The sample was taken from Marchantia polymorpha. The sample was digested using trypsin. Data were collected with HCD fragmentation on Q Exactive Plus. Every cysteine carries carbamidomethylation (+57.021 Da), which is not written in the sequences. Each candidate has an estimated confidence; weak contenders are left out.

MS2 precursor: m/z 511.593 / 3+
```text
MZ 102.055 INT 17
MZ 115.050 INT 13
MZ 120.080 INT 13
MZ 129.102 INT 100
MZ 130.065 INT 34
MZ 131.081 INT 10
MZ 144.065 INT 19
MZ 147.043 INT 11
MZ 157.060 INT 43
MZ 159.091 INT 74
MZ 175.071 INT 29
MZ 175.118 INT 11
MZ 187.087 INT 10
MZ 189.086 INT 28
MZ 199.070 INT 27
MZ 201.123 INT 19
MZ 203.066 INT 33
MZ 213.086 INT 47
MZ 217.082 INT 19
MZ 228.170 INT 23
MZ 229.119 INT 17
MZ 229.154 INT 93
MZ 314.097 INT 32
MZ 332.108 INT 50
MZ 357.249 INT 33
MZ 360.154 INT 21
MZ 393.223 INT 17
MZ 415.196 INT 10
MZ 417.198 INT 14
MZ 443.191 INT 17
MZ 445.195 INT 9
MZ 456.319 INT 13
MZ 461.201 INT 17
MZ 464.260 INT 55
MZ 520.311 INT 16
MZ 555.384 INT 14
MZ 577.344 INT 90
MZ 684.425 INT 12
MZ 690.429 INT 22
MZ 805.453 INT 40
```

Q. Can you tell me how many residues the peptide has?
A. A total of 13 residues.

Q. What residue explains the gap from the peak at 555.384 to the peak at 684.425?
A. It works out to 129.041, which fits glutamate (E) (residue mass 129.043).

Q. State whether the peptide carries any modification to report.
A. Nope.

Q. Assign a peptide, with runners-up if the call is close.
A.
- SDPDFTWEVVKPL | very strong, 99%

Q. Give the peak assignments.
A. imm E 102.055, imm F 120.080, imm W 159.091, a2 175.071, b2 203.066, y2 229.154, y3 357.249, int. PDF 360.154, int. WEV 415.196, y4 456.319, int. PDFT 461.201, y5 555.384, y6 684.425

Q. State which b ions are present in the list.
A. b2.

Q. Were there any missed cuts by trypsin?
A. No.